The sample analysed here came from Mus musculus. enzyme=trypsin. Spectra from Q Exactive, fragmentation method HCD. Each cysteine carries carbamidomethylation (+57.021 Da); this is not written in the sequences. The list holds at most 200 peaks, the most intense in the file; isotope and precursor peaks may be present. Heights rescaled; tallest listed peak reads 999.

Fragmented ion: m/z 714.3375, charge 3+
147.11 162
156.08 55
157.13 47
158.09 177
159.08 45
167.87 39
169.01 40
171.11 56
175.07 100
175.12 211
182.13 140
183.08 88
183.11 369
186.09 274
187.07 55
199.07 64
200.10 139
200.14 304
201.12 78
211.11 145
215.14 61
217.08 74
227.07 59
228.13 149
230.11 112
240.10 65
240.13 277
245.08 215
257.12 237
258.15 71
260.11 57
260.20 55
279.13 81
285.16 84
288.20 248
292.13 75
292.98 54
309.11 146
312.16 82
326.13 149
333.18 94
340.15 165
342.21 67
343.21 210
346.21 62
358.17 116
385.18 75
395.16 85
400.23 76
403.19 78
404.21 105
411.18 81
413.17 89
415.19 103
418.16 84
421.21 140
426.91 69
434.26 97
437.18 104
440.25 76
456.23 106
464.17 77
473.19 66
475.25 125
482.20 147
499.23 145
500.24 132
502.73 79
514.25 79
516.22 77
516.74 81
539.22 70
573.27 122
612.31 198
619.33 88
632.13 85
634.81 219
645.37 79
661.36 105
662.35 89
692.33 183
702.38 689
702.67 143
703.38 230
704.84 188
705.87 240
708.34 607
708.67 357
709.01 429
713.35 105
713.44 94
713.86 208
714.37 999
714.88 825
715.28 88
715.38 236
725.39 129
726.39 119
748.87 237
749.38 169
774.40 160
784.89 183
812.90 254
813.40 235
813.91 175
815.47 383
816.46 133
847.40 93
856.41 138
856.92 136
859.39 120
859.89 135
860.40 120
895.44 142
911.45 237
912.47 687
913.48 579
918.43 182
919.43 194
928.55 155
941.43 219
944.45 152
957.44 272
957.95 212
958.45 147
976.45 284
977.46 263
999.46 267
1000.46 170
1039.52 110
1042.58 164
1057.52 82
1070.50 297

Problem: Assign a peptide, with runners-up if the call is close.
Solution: QVDSSGAIDTQQHEEVELR
Est. probability: 0.90

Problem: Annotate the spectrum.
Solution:
m/z 175.12: y1 +R
m/z 288.20: y2 +L
m/z 774.40: y6
m/z 911.45: y7 +H
m/z 456.23: y7(2+)
m/z 1039.52: y8 +Q
m/z 634.81: y10(2+) +TQ
m/z 692.33: y11(2+) +D
m/z 748.87: y12(2+) +I
m/z 812.90: y14(2+) +GA
m/z 856.41: y15(2+) +S
m/z 957.44: y17(2+) +DS
m/z 228.13: b2 +QV
m/z 158.09: y1-17
m/z 847.40: y15-18(2+)
m/z 211.11: b2-17
m/z 326.13: b3-17
m/z 413.17: b4-17
m/z 200.14: a2
m/z 708.34: parent-18(3+)
m/z 708.67: parent-18(3+)+i
m/z 709.01: parent-18(3+)+2i
m/z 749.38: y12(2+)+i
m/z 813.40: y14(2+)+i
m/z 813.91: y14(2+)+2i
m/z 856.92: y15(2+)+i
m/z 957.95: y17(2+)+i
m/z 958.45: y17(2+)+2i

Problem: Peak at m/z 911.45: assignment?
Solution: At m/z 911.45 the ion is y7, which denotes the last 7 residues (HEEVELR), charge 1+.

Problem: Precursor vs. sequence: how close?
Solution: Expected m/z 714.3417; deviation -5.9 ppm.

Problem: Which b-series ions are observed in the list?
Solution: b2.

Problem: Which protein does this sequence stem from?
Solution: Ankyrin-1 (Ank1, Q02357), residues 1816 to 1834.